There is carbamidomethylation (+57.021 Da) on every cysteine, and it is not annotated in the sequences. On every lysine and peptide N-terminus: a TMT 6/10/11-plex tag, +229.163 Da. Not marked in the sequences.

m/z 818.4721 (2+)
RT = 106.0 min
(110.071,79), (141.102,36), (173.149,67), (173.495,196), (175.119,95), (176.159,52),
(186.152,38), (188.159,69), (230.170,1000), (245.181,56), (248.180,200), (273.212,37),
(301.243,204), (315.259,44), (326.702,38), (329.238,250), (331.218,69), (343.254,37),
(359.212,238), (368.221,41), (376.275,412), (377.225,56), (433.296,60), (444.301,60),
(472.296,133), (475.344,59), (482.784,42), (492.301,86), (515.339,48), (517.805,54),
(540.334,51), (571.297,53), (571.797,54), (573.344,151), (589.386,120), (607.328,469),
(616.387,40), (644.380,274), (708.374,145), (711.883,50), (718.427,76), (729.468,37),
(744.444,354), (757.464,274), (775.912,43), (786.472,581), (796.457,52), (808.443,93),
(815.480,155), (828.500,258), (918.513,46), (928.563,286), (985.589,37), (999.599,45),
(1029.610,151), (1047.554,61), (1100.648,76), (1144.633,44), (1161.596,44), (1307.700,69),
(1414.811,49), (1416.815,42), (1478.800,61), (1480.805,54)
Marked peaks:
m/z 376.275: y1
m/z 475.344: y2
m/z 589.386: y3
m/z 718.427: y4
m/z 928.563: y6
m/z 1029.610: y7
m/z 1144.633: y8
m/z 1307.700: y9
m/z 329.238: b1
m/z 492.301: b2
m/z 607.328: b3
m/z 708.374: b4
m/z 918.513: b6
m/z 1047.554: b7
m/z 1161.596: b8
m/z 301.243: a1
m/z 230.170: cleaved tag
Candidate: VYDTPLENVK, high, 99%
Mods: only the fixed ones
Error: +0.7 ppm
Matched intensity: 43%
Order not shown by the fragments: P5-L6

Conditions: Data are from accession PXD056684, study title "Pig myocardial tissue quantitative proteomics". In terms of species, the sample is from Sus scrofa domesticus. Recorded for this sample: strain: Large White; material: myocardial tissue. The protein sample was treated with trypsin for digestion. Spectra were recorded on Orbitrap Fusion using HCD fragmentation.